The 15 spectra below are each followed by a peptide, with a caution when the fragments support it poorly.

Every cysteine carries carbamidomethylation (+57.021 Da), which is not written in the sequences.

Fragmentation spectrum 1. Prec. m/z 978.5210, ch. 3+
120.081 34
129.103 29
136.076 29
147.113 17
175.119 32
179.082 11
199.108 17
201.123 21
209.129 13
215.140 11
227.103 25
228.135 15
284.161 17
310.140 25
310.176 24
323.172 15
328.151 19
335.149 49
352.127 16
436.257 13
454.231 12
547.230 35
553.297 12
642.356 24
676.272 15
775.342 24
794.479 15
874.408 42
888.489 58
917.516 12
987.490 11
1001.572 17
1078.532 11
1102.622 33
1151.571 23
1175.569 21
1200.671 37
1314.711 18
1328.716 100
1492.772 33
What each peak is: 335.15 -> y2+; 874.41 -> y7+; 547.23 -> y4+; 175.12 -> y1+; 775.34 -> y6+; 1175.57 -> y10+; 676.27 -> y5+; 323.17 -> PGPA internal; 794.48 -> b7+; 436.26 -> PGPAI internal; 553.30 -> PEQVV internal; 454.23 -> PEQV internal; 987.49 -> y8+
ID: LKPEQVVPGPAIIMDGLSTIVVEPDCR
ID confidence: 0.90
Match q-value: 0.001 | Precursor neutral mass: 2932.541 Da

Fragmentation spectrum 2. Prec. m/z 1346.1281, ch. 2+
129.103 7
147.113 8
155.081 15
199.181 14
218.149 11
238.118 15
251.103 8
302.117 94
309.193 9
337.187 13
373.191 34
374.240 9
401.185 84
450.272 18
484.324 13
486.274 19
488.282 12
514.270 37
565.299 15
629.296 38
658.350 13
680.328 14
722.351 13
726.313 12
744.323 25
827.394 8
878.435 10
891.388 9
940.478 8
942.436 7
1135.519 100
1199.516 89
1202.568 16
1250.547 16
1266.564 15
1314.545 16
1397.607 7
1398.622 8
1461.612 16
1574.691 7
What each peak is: 1135.52 -> y11-CH4SO+; 302.12 -> PGM[+15.9949] internal; 1199.52 -> y11+; 401.19 -> PGM[+15.9949]V internal; 629.30 -> PGM[+15.9949]VID internal; 514.27 -> PGM[+15.9949]VI internal; 1461.61 -> y13+; 1250.55 -> y12-CH4SO+; 1314.55 -> y12+; 199.18 -> a2+; 658.35 -> y7-CH4SO+; 722.35 -> y7+; 488.28 -> y5+; 218.15 -> y2+; 878.44 -> y9-CH4SO+; 374.24 -> y4+; 1398.62 -> y13-CH4SO+ 13C; 147.11 -> y1+; 1574.69 -> y14+; 1397.61 -> y13-CH4SO+; 129.10 -> y1-H2O+; 942.44 -> y9+
ID: IIPGM[+15.9949]VIDDFLFDPCGYSM[+15.9949]NGVAK
ID confidence: 0.90
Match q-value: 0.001 | Precursor neutral mass: 2690.242 Da

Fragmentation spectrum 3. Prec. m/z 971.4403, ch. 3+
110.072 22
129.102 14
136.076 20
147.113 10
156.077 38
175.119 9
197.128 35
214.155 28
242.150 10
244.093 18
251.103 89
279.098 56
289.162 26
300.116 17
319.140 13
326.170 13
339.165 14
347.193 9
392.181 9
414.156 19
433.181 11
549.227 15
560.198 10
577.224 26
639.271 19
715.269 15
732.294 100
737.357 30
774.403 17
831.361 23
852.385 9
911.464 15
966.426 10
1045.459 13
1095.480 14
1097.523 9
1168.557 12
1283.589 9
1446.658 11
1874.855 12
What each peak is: 251.10 -> a2+; 279.10 -> b2+; 110.07 -> immonium H; 136.08 -> immonium Y; 244.09 -> DAG internal; 774.40 -> y7+; 911.46 -> y8+; 129.10 -> y1-H2O+; 1095.48 -> b10+; 1874.86 -> y17+; 1168.56 -> y11+; 1446.66 -> y13+; 147.11 -> y1+; 1283.59 -> y12+; 1097.52 -> y10+; 347.19 -> y3+; 392.18 -> b3+
ID: DYISTETLDGENKYDAGEHGLQEAEK
ID confidence: 0.90
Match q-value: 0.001 | Precursor neutral mass: 2911.299 Da

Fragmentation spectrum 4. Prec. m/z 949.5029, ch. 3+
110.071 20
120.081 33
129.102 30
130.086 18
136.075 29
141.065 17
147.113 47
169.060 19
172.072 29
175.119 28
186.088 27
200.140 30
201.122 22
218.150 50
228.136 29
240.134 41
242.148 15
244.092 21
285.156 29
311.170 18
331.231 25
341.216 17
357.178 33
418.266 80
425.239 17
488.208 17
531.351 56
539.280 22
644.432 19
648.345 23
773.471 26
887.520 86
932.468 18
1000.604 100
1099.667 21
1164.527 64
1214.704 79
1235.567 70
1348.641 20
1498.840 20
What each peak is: 1000.60 -> y9+; 887.52 -> y8+; 418.27 -> y4+; 1214.70 -> y11+; 1235.57 -> b13+; 1164.53 -> b12+; 531.35 -> y5+; 218.15 -> y2+; 147.11 -> y1+; 357.18 -> LNE internal; 129.10 -> y1-H2O+; 200.14 -> y2-H2O+; 228.14 -> NL internal; 285.16 -> LGN internal; 172.07 -> GN internal; 186.09 -> b2+; 773.47 -> y7+; 331.23 -> y3+; 201.12 -> y2-NH3+; 244.09 -> NE internal; 1099.67 -> y10+; 1498.84 -> y14+; 1348.64 -> b14+; 110.07 -> immonium H; 169.06 -> b2-NH3+; 644.43 -> y6+; 130.09 -> y1-NH3+; 242.15 -> ALG internal
ID: ANDGETPIHSAAALGNLDVLNEILSIAK
ID confidence: 0.99
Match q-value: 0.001 | Precursor neutral mass: 2845.487 Da

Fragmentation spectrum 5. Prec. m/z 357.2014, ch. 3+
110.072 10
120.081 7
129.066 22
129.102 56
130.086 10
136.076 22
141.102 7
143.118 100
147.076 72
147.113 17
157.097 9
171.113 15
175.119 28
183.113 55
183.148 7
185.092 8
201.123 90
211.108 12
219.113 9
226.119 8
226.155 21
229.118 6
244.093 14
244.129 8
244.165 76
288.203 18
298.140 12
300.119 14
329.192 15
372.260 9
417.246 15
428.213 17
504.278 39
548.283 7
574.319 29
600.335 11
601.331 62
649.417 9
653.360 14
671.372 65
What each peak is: 143.12 -> a2+; 244.17 -> y2+; 671.37 -> y6+; 129.10 -> y1-H2O+; 574.32 -> y5+; 226.16 -> y2-H2O+; 147.11 -> y1+; 428.21 -> PSDK internal; 171.11 -> b2+; 653.36 -> y6-H2O+; 300.12 -> PSD internal; 130.09 -> y1-NH3+; 372.26 -> y3+
ID: GLDLPSDKPK
ID confidence: 0.95
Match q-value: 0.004 | Precursor neutral mass: 1068.582 Da

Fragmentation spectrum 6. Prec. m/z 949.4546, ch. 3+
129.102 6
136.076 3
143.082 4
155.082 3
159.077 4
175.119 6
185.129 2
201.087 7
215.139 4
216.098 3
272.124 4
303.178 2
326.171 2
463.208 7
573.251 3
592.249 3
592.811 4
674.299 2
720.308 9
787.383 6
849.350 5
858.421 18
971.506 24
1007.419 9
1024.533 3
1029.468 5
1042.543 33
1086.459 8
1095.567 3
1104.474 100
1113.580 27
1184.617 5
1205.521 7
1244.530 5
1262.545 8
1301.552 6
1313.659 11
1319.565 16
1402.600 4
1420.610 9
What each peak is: 1104.47 -> y9+; 1042.54 -> b10+; 1113.58 -> b11+; 971.51 -> b9+; 858.42 -> b8+; 1319.57 -> y12+; 1313.66 -> b13+; 720.31 -> y5+; 1007.42 -> y8+; 1420.61 -> y13+; 1262.55 -> y11+; 1086.46 -> y9-H2O+; 463.21 -> y3+; 201.09 -> AE internal; 1205.52 -> y10+; 1301.55 -> y12-H2O+; 787.38 -> b7+; 175.12 -> y1+; 1184.62 -> b12+; 1244.53 -> y11-H2O+; 849.35 -> y6+; 1402.60 -> y13-H2O+; 215.14 -> TL internal; 272.12 -> AAE internal; 592.81 -> b12++; 159.08 -> TG internal; 143.08 -> AA internal; 216.10 -> TGG internal; 573.25 -> b5+; 592.25 -> y4+; 1024.53 -> b10-H2O+; 1095.57 -> b11-H2O+; 155.08 -> PG internal; 303.18 -> y2+; 674.30 -> b6+; 185.13 -> LA internal
ID: KEDAETLALAAAELTGGTPGTEQECQR
ID confidence: 0.99
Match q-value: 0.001 | Precursor neutral mass: 2845.342 Da

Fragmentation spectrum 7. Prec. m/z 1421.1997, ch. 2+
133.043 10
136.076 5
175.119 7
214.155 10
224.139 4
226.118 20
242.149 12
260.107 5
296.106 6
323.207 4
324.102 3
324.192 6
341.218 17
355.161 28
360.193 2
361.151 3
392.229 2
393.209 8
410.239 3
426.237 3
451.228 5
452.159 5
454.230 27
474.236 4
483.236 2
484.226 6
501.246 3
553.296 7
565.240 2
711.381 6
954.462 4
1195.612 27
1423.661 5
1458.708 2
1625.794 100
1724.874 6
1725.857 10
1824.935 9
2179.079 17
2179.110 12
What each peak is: 1625.79 -> y14+; 355.16 -> PQE internal; 1195.61 -> y10+; 454.23 -> PQEV internal; 226.12 -> PQ internal; 341.22 -> b3+; 242.15 -> b2+; 133.04 -> immonium C(cam); 214.16 -> a2+; 175.12 -> y1+; 553.30 -> PQEVV internal; 324.19 -> b3-NH3+; 484.23 -> b4-NH3+; 296.11 -> CY-CO internal; 711.38 -> y5+; 1724.87 -> y15+; 451.23 -> y3+; 136.08 -> immonium Y; 260.11 -> VC internal; 323.21 -> b3-H2O+; 954.46 -> y7+; 224.14 -> b2-H2O+; 501.25 -> b4+; 324.10 -> CY internal; 483.24 -> b4-H2O+
ID: QLVCYPQEVVPAFDAAVNELFFER
ID confidence: 0.90
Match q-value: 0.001 | Precursor neutral mass: 2840.385 Da

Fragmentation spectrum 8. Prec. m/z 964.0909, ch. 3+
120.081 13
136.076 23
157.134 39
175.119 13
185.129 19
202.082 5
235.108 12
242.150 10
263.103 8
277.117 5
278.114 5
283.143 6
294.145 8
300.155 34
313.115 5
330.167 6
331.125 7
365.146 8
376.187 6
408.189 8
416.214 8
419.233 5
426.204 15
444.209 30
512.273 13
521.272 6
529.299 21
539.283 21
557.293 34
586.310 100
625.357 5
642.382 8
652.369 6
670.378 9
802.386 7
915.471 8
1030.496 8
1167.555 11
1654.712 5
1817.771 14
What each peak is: 586.31 -> y4+; 157.13 -> a2+; 300.16 -> b3+; 136.08 -> immonium Y; 185.13 -> b2+; 426.20 -> YVY internal; 1817.77 -> y14+; 120.08 -> immonium F; 175.12 -> y1+; 235.11 -> DF-CO internal; 1167.56 -> y9+; 263.10 -> DF internal; 365.15 -> YNS internal; 1030.50 -> y8+; 915.47 -> y7+; 802.39 -> y6+; 376.19 -> IDF internal; 330.17 -> DIT internal; 278.11 -> YN internal; 1654.71 -> y13+; 202.08 -> NS internal
ID: AIDFYNSYVYDENEHDITDPWQR
ID confidence: 0.90
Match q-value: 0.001 | Precursor neutral mass: 2889.251 Da

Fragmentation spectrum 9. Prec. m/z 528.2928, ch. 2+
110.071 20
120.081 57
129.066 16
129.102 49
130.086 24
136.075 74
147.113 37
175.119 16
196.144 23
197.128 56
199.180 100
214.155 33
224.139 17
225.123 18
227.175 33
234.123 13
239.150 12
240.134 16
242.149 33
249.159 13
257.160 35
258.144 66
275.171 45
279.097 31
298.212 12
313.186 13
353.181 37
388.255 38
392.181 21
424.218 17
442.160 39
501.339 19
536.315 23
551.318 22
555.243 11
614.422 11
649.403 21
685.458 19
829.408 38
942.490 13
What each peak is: 199.18 -> a2+; 136.08 -> immonium Y; 258.14 -> y2-NH3+; 129.10 -> y1-H2O+; 275.17 -> y2+; 442.16 -> YDY internal; 388.26 -> y3+; 829.41 -> y6+; 147.11 -> y1+; 257.16 -> y2-H2O+; 227.18 -> b2+; 242.15 -> LQ internal; 214.16 -> LQ-CO internal; 279.10 -> YD internal; 130.09 -> y1-NH3+; 551.32 -> y4+; 392.18 -> LYD internal; 942.49 -> y7+; 555.24 -> LYDY internal
ID: ILYDYLQK
ID confidence: 0.95
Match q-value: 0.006 | Protein: Integrator complex subunit 1 isoform X1 (LOC118275732, A0A9R0EVC6) | Location: 1042-1049 | Precursor neutral mass: 1054.571 Da

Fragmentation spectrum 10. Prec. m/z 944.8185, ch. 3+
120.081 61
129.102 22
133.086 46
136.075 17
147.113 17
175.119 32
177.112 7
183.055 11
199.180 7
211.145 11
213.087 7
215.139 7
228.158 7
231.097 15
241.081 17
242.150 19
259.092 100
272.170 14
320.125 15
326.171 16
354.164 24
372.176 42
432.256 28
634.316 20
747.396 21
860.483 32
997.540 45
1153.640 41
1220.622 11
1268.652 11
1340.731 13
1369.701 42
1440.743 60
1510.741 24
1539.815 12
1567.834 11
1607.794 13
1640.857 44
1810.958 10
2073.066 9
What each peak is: 259.09 -> b2+; 120.08 -> immonium F; 1440.74 -> y14+; 997.54 -> y9+; 1640.86 -> y16+; 372.18 -> b3+; 1369.70 -> y13+; 1153.64 -> y11+; 860.48 -> y8+; 175.12 -> y1+; 432.26 -> y4+; 354.16 -> b3-H2O+; 747.40 -> y7+; 634.32 -> y6+; 242.15 -> IQ internal; 241.08 -> b2-H2O+; 231.10 -> a2+; 320.13 -> FDG internal; 1539.82 -> y15+; 1268.65 -> y12+; 1810.96 -> y18+; 2073.07 -> y20+; 215.14 -> LT internal
ID: EEIIQFFDGLTVATDGVHLLSDVTGR
ID confidence: 0.99
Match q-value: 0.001 | Protein: Heterogeneous nuclear ribonucleoprotein F isoform X1 (LOC118269636, A0A9R0D5C8) | Location: 131-156 | Precursor neutral mass: 2831.434 Da

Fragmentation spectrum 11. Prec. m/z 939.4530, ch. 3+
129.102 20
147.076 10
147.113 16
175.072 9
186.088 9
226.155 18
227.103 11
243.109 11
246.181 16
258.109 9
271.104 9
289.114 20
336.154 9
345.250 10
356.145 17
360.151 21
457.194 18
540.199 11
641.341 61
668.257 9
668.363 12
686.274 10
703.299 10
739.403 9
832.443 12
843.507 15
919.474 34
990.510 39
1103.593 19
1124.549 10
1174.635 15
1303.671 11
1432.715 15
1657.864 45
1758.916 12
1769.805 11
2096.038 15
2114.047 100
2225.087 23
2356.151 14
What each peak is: 2114.05 -> y19+; 1657.86 -> y15+; 990.51 -> y9+; 919.47 -> y8+; 2225.09 -> y20-NH3+; 360.15 -> b4+; 289.11 -> b3+; 129.10 -> y1-H2O+; 1103.59 -> y10+; 226.16 -> PK internal; 457.19 -> PEET internal; 356.15 -> PEE internal; 147.11 -> y1+; 246.18 -> y2+; 1432.72 -> y13+; 2096.04 -> y19-H2O+; 1174.64 -> y11+; 2356.15 -> y21+; 1758.92 -> y16+; 832.44 -> y7+; 668.36 -> PKEEAL internal; 243.11 -> NQ internal; 227.10 -> PE internal; 1303.67 -> y12+; 345.25 -> y3+; 703.30 -> b7+; 686.27 -> b7-NH3+; 147.08 -> a2+; 258.11 -> EQ internal; 175.07 -> b2+; 186.09 -> NA internal; 271.10 -> b3-H2O+
ID: SSNATNQPEETPKEEALASTEQEVVK
ID confidence: 0.99
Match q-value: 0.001 | Protein: SFRICE_000815 (SFRICE_000815, A0A2H1WKT5) | Location: 1403-1428 | Precursor neutral mass: 2815.337 Da

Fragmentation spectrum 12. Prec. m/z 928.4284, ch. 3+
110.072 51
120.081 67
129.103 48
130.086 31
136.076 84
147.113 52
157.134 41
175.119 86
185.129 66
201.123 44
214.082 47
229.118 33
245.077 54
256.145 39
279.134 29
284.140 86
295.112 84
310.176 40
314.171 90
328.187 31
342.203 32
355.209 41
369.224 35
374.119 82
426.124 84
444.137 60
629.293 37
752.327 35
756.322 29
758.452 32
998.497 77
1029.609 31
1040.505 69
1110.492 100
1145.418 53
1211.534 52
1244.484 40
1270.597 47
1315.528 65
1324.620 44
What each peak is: no assignments
ID: no peptide assigned
Precursor neutral mass: 2782.263 Da

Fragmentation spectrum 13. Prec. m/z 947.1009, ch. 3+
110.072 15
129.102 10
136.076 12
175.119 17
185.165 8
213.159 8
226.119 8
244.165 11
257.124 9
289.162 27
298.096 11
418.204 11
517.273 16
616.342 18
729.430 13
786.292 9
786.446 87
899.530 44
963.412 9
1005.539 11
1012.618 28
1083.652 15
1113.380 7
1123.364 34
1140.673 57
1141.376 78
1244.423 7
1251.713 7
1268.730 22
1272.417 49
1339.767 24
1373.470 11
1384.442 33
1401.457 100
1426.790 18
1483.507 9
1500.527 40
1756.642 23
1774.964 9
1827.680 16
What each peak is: 1401.46 -> b11+; 786.45 -> y7+; 1141.38 -> b9+; 1140.67 -> y11+; 1272.42 -> b10+; 899.53 -> y8+; 1500.53 -> b12+; 1123.36 -> b9-H2O+; 1384.44 -> b11-NH3+; 1012.62 -> y9+; 289.16 -> y2+; 1339.77 -> y13+; 1756.64 -> b15+; 1268.73 -> y12+; 616.34 -> y5+; 175.12 -> y1+; 517.27 -> y4+; 1827.68 -> b16+; 110.07 -> immonium H; 1083.65 -> y10+; 729.43 -> y6+; 418.20 -> y3+; 1373.47 -> a11+; 298.10 -> b2+; 257.12 -> AQG internal; 1483.51 -> b12-NH3+; 786.29 -> b13++; 213.16 -> LV internal; 185.17 -> LV-CO internal; 1251.71 -> y12-NH3+; 1244.42 -> a10+; 1113.38 -> a9+
ID: HCHEESCSNMEVAQGALLGLVVENR
ID confidence: 0.99
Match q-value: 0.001 | Precursor neutral mass: 2838.281 Da

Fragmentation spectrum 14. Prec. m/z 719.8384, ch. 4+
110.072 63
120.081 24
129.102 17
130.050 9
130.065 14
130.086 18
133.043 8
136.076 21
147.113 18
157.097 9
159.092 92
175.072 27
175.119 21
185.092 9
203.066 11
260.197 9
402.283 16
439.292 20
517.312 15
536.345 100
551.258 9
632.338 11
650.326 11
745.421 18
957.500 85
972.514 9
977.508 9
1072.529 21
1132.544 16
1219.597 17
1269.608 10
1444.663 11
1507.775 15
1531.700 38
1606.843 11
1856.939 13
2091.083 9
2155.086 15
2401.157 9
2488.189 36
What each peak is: 159.09 -> immonium W; 957.50 -> y8+; 110.07 -> immonium H; 2488.19 -> y20+; 175.07 -> a2+; 120.08 -> immonium F; 1072.53 -> y9+; 175.12 -> y1+; 745.42 -> y6+; 1219.60 -> y10+; 402.28 -> y3+; 517.31 -> y4+; 203.07 -> b2+; 632.34 -> y5+; 2401.16 -> y19+; 133.04 -> immonium C(cam)
ID: DSWSLERPEIFCHFDPDLDDVKR
ID confidence: 0.99
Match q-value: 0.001 | Precursor neutral mass: 2875.324 Da

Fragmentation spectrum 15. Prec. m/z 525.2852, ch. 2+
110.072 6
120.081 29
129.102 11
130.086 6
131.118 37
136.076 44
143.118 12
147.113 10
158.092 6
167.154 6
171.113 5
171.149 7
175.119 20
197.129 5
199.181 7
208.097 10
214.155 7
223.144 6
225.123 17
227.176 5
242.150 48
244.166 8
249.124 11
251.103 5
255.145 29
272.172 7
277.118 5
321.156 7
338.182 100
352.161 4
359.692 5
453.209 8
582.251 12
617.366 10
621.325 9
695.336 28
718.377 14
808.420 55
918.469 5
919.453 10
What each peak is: 338.18 -> y2+; 808.42 -> y6+; 242.15 -> b2+; 136.08 -> immonium Y; 695.34 -> y5+; 175.12 -> y1+; 225.12 -> b2-NH3+; 582.25 -> y4+; 919.45 -> y7-NH3+; 453.21 -> y3+; 321.16 -> y2-NH3+; 214.16 -> a2+; 199.18 -> II-CO internal; 158.09 -> y1-NH3+; 918.47 -> y7-H2O+; 227.18 -> II internal
ID: LQIIEDYR
ID confidence: 0.98
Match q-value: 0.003 | Precursor neutral mass: 1048.556 Da

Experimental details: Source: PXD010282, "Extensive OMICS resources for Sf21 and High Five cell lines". Organisms in this study: Spodoptera frugiperda and Trichoplusia ni. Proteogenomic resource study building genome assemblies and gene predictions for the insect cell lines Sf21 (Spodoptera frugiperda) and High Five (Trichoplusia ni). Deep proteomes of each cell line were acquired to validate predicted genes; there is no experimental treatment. Proteins were cut into peptides with trypsin. Charge deconvolution was applied to those fragments whose charge was readable.